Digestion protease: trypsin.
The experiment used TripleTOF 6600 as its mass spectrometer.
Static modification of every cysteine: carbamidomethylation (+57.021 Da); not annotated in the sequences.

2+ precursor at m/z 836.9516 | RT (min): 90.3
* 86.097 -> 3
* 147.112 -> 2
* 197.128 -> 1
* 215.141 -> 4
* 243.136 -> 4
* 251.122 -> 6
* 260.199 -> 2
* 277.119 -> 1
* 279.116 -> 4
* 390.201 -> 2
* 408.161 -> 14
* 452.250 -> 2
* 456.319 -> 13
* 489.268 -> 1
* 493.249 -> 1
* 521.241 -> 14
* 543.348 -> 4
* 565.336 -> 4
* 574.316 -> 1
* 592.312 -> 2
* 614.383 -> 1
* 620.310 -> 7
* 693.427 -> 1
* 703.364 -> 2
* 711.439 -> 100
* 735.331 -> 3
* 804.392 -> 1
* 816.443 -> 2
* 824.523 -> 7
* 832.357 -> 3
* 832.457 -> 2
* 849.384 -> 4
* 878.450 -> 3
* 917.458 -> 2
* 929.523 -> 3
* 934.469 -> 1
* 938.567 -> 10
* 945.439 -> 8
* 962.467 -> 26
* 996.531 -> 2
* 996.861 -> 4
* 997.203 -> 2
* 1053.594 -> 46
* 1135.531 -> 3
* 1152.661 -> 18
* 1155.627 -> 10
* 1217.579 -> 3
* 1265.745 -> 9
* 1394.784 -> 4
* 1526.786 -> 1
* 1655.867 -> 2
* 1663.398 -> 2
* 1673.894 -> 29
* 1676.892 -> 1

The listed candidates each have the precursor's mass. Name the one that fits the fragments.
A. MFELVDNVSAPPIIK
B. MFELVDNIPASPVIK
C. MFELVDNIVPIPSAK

B

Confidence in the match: very high, 99%
Marked peaks:
711.44 y7
1053.59 y10
962.47 b8
1152.66 y11
408.16 b3
521.24 b4
456.32 y4
938.57 y9
1265.75 y12
945.44 b8-NH3
824.52 y8
620.31 b5
251.12 a2
565.34 PASPVI internal
543.35 y5
1394.78 y13
279.12 b2
849.38 b7
1217.58 b11
832.36 b7-NH3
735.33 b6
86.10 immonium L/I
592.31 a5
452.25 PASPV internal
147.11 y1
260.20 y2
390.20 FEL internal
934.47 a8
614.38 y6
1526.79 b14
693.43 y7-H2O
489.27 FELV internal
277.12 FE internal
197.13 PV internal
493.25 a4
Another precursor seems to contribute: ELISNASDAVDKLRFEALSKPELLEGGAELK (4+), giving b2 243.14, y6 574.32, y7 703.36, y8 816.44, y9 929.52, y11 1155.63